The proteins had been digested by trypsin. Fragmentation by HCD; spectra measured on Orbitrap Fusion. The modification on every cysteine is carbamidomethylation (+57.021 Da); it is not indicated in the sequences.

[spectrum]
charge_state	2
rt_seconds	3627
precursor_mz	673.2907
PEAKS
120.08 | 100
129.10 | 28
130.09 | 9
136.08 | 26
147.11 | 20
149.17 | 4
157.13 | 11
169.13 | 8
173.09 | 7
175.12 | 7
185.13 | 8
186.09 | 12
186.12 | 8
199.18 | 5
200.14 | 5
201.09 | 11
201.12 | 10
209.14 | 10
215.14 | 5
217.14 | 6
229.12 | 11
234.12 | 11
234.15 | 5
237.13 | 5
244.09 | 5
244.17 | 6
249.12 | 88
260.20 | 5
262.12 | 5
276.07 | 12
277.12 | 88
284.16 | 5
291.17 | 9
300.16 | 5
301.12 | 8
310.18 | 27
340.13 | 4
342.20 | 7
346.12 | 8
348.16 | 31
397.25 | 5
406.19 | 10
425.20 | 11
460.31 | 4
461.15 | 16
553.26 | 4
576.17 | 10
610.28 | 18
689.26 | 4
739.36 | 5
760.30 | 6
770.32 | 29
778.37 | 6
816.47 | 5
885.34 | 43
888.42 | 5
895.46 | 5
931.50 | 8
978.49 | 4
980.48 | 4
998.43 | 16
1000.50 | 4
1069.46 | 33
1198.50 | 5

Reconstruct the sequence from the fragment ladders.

Precursor (2+) at m/z 673.2907: neutral mass 1344.567 Da.

Stepping through the y ions from the C-terminus, beginning from water plus a proton (19.018):
y1 147.11: +128.09 = K
y2 310.18: +163.07 = Y
y3 425.20: +115.02 = D
y4 553.26: +128.06 = Q
y5 610.28: +57.02 = G
y6 770.32: +160.04 = C(+57.02)
y7 885.34: +115.02 = D
y8 998.43: +113.09 = L/I
y9 1069.46: +71.03 = A
y10 1198.50: +129.04 = E
Step from the last y ion to MH+: 147.07 = F

b series from the N-terminal end, starting value H+ (1.007):
b2 277.12: +276.11 = perhaps E + F (order unknown)
b3 348.16: +71.04 = A

Match: FEALDCGQDYK, calculated mass 1344.566 Da. The masses do not tell L from I, so that choice is not read from the ladders.

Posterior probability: 0.99
Peak assignments: 120.08 = imm. F, 277.12 = b2, 249.12 = a2, 885.34 = y7, 1069.46 = y9, 348.16 = b3, 770.32 = y6, 129.10 = y1-H2O, 310.18 = y2, 136.08 = imm. Y, 147.11 = y1, 610.28 = y5, 461.15 = internal-DCGQ, 998.43 = y8, 276.07 = internal-DC, 425.20 = y3, 157.13 = internal-AL-CO, 201.09 = internal-EA, 229.12 = internal-LD, 201.12 = internal-LD-CO, 130.09 = y1-NH3, 185.13 = internal-AL, 301.12 = internal-GQD, 346.12 = internal-CGQ, 173.09 = internal-EA-CO, 300.16 = internal-ALD, 1198.50 = y10, 244.09 = internal-QD, 553.26 = y4